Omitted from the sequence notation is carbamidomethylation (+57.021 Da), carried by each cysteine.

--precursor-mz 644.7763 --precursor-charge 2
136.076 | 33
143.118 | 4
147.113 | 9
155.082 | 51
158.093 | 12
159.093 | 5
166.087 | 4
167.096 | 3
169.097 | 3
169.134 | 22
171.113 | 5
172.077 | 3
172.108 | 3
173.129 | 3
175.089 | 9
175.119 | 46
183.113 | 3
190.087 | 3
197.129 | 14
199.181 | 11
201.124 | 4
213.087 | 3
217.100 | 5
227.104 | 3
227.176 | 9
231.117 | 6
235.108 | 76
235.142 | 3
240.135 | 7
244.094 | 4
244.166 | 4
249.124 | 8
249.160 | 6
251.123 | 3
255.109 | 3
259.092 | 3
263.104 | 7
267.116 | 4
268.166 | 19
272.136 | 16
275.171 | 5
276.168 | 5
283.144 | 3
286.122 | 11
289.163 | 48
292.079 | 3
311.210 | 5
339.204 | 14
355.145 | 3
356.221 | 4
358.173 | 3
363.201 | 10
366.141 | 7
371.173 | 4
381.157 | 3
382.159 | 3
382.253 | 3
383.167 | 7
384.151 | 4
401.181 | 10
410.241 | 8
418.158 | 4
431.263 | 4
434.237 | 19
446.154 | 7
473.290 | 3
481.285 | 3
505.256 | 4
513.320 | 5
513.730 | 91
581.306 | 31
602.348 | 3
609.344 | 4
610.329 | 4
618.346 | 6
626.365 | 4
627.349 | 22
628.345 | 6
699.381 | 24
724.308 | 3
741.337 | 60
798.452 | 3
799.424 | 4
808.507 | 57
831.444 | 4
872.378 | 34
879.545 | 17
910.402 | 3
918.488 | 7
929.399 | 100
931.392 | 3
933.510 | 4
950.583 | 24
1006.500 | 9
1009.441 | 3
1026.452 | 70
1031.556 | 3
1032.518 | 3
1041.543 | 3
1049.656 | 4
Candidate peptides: {"DFPGMCFASTR": "very strong"}
Modifications: only the fixed ones; Formula: C55H81N15O17S2; Monoisotopic mass: 1287.5376 Da; Mass error: +0.3 ppm; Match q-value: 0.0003; Taxon: Bombyx mori; Residues whose order the peaks leave open: D1-F2
Assigned peaks: 155.082 is internal PG; 158.093 is y1-NH3; 175.119 is y1; 235.108 is a2; 263.104 is b2; 276.168 is y2; 286.122 is internal PGM; 292.079 is internal MC; 363.201 is y3; 371.173 is y6++; 434.237 is y4; 446.154 is internal PGMC; 513.730 is y9++; 581.306 is y5; 724.308 is y6-NH3; 741.337 is y6; 872.378 is y7; 929.399 is y8; 1026.452 is y9

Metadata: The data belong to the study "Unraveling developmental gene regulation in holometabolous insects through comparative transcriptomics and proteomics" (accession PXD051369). This sample is of Bombyx mori origin. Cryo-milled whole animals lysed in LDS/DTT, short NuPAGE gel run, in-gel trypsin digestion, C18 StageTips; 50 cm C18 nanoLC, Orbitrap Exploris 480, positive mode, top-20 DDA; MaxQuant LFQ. Sample details: material: whole animal; time: pupa, day 3 post-pupation; stage: pupa. Enzyme used for proteolysis: trypsin. MS instrument: Orbitrap Exploris 480 | fragmentation: HCD.